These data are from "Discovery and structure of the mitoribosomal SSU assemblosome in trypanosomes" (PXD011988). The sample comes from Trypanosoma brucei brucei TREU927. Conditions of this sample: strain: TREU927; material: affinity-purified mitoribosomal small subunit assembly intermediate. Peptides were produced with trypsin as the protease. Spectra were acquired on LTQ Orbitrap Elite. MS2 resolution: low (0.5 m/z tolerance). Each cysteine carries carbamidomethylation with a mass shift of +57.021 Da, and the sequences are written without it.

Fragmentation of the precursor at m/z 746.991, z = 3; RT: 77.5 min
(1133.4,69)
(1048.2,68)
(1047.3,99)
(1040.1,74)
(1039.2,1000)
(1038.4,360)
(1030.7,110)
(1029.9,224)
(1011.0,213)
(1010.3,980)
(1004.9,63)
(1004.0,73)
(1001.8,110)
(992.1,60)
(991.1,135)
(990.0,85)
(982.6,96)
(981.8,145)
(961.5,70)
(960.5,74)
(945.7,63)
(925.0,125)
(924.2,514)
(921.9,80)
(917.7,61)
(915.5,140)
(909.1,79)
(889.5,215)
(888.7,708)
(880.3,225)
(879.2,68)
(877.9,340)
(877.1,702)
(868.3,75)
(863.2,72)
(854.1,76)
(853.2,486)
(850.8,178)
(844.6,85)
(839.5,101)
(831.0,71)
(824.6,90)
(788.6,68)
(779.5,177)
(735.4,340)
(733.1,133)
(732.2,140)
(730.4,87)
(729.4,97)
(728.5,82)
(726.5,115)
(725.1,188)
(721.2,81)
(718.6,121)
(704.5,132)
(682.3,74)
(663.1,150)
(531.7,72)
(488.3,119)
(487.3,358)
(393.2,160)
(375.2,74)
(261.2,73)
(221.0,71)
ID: unassigned
Neutral mass: 2237.951 Da